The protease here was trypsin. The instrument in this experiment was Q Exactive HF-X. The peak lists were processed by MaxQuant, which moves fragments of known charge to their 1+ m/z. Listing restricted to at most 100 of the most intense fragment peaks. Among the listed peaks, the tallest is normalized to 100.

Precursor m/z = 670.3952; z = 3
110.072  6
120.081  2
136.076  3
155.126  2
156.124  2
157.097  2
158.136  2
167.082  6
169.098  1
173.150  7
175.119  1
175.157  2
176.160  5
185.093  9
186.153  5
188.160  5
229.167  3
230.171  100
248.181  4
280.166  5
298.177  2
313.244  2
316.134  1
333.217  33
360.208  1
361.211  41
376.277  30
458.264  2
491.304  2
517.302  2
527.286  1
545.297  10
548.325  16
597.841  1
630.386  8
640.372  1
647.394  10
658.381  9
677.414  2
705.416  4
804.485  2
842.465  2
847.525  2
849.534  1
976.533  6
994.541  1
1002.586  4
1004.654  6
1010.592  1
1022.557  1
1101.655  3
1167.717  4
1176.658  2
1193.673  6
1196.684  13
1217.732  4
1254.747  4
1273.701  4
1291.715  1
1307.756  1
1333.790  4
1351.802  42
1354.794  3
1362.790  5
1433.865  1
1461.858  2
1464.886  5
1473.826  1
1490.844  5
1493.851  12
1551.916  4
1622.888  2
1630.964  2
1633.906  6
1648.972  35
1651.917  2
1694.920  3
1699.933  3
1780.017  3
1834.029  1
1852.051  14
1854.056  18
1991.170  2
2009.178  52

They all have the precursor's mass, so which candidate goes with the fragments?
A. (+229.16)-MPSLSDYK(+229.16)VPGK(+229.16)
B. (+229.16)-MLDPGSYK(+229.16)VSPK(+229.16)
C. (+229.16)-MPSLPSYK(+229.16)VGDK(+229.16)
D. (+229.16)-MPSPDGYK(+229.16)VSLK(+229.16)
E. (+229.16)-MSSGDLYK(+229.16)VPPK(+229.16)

C = (+229.16)-MPSLPSYK(+229.16)VGDK(+229.16).

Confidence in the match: very high, 99%
Fragment ions: y(1) 376.277, y(2) 491.304, y(3) 548.325, y(4) 647.394, y(5) 1004.654, y(6) 1167.717, y(7) 1254.747, y(8) 1351.802, y(9) 1464.886, y(10) 1551.916, y(11) 1648.972, b(1) 361.211, b(2) 458.264, b(3) 545.297, b(4) 658.381, b(6) 842.465, b(8) 1362.790, b(9) 1461.858, b(11) 1633.906, y(8)-18 1333.790, y(11)-18 1630.964, b(3)-18 527.286, b(4)-18 640.372, a(1) 333.217, a(3) 517.302, a(4) 630.386, a(9) 1433.865, precursor 2009.178, int(VG) 157.097, int(PS-18) 167.082, int(PS) 185.093, int(PSL-18) 280.166, int(PSL) 298.177, int(PSYK(+229.16)) 705.416, int(PSYK(+229.16)V) 804.485, immonium Y 136.076, tag ion 230.171